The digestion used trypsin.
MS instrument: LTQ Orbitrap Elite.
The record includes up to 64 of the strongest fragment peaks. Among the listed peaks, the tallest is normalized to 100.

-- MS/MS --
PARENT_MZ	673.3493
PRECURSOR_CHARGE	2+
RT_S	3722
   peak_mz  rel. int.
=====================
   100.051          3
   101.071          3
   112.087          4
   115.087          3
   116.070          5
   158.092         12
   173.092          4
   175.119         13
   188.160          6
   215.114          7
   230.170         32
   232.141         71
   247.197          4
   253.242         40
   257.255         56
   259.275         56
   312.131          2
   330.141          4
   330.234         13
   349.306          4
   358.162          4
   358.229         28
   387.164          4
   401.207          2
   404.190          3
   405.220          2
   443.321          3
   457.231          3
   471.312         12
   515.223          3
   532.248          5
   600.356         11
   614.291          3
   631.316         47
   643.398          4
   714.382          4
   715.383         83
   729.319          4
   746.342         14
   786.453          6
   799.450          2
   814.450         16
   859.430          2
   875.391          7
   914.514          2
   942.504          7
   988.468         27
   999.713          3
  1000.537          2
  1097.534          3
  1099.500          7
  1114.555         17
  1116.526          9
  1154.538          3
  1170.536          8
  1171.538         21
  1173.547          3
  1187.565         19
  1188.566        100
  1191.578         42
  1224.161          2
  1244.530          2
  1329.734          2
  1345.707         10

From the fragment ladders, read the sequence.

The precursor ion at m/z 673.3493 carries charge 2+, so its neutral mass is 1344.684 Da.

Reading the y ions from the C-terminus, with water plus a proton (19.018) as the start:
y1 175.119: +156.101 = R
y2 232.141: +57.022 = G
y4 404.190: +172.049 = possibly D + G (order not shown)
y5 532.248: +128.058 = Q
y6 631.316: +99.068 = V
y7 746.342: +115.026 = D
y8 875.391: +129.049 = E
y9 988.468: +113.077 = L/I
MH+ - last y ion: 357.22 = Q with the terminal +229.16

b-ion ladder, read starting at the N-terminus, from a single proton (1.007):
b1 358.229: +357.222 = Q with the terminal +229.16
b2 471.312: +113.083 = L/I
b3 600.356: +129.044 = E
b4 715.383: +115.027 = D
b5 814.450: +99.067 = V
b6 942.504: +128.054 = Q
b8 1114.555: +172.051 = possibly D + G (order not shown)
Step from the final b ion to the whole peptide (MH+ - H2O): 213.13 = possibly G + R, or N + V (order not shown)

These singly charged ions give only part of the sequence: (+229.16)-QLEDVQ<gap 172.051>GR. L = Leu or Ile.

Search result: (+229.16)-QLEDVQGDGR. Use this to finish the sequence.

- GD: calculated 172.048, observed 172.051
Total: 1344.684 Da calculated, 1344.684 Da from the precursor.

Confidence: 99%
Fragment annotation: immonium Q at 101.07; immonium R-NH3 at 112.09; y1-NH3 at 158.09; y1 at 175.12; y2-NH3 at 215.11; cleaved tag at 230.17; y2 at 232.14; y3-NH3 at 330.14; a1 at 330.23; int. LED at 358.16; b1 at 358.23; y4-NH3 at 387.16; y4 at 404.19; a2 at 443.32; int. LEDV at 457.23; b2 at 471.31; y5-NH3 at 515.22; y5 at 532.25; b3 at 600.36; y6-NH3 at 614.29; y6 at 631.32; b4 at 715.38; y7-NH3 at 729.32; y7 at 746.34; a5 at 786.45; b5 at 814.45; y8 at 875.39; a6 at 914.51; b6 at 942.50; y9 at 988.47; b8-NH3 at 1097.53; b8 at 1114.56